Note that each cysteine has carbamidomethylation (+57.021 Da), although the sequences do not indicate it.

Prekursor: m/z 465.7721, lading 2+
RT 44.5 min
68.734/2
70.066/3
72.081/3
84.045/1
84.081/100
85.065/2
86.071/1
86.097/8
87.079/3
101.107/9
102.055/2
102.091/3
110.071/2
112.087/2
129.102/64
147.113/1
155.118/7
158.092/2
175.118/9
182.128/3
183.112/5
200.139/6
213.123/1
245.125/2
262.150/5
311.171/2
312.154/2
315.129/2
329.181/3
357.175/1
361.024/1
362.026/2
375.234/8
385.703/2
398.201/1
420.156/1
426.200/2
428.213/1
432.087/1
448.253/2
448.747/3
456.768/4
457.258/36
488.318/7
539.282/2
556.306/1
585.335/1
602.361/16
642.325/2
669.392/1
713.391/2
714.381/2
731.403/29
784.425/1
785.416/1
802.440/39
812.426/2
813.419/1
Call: KAEVAGSLR
Certainty: 60%
Competing matches: KAEVAGLSR 35%
Neutral mass: 929.530 Da
Peak assignments for the leading candidate: 84.081: immonium K-NH3; 802.440: y8; 457.258: prec-NH3++; 731.403: y7; 602.361: y6; 175.118: y1; 101.107: a1; 375.234: y3; 86.097: immonium L/I; 200.139: b2; 183.112: b2-NH3; 456.768: prec-H2O++; 329.181: b3; 72.081: immonium V; 182.128: b2-H2O; 311.171: b3-H2O; 713.391: y7-H2O; 112.087: immonium R-NH3; 714.381: y7-NH3; 312.154: b3-NH3; 102.055: immonium E; 539.282: b6-NH3; 158.092: y1-NH3; 785.416: y8-NH3; 84.045: immonium E-H2O; 357.175: EVAG internal; 784.425: y8-H2O; 585.335: y6-NH3; 556.306: b6

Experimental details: The study's record names Homo sapiens and Mus musculus. Protease for the digest: trypsin. MS instrument: Q Exactive.